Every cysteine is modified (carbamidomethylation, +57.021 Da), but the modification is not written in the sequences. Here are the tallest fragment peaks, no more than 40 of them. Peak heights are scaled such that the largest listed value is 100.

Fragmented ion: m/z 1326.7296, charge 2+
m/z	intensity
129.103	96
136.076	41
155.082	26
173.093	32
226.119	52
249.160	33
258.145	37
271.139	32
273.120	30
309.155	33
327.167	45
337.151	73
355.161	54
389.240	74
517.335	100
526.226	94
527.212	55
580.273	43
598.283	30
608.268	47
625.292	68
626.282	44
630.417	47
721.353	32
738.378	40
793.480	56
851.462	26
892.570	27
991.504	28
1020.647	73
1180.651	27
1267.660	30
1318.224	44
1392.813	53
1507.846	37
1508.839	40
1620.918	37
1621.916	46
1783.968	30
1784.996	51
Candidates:
#1 EAATNGVLLYLDKEDKVYLKLEK: 90%
Mods: none
Molecular formula: C121H198N28O38
Precursor mass error: +0.9 ppm
Explained intensity: 71%
From protein: Cerebellin-4 (CBLN4, Q9NTU7)
Position in protein: 159-181
Protein's organism: Homo sapiens
Observed mass: 2651.445 Da
Order taken from the database: E1-L9, K13-D15, K16-V17, L21-K23
What each peak is: y1-18 = 129.103; immonium Y = 136.076; a2 = 173.093; y2-18 = 258.145; NGV internal = 271.139; TNG internal = 273.120; b4-18 = 355.161; y3 = 389.240; y4 = 517.335; b6-18 = 526.226; b6-17 = 527.212; b7-18 = 625.292; b7-17 = 626.282; y5 = 630.417; b8-18 = 738.378; y6 = 793.480; b9-18 = 851.462; y8 = 1020.647; b21-17^2 = 1180.651; precursor-17^2 = 1318.224; y11 = 1392.813; y12 = 1507.846; y12 13C = 1508.839; y13 = 1620.918; y13 13C = 1621.916; y14 = 1783.968

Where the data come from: Species: Homo sapiens. Digestion: trypsin. Peptides were fragmented with HCD.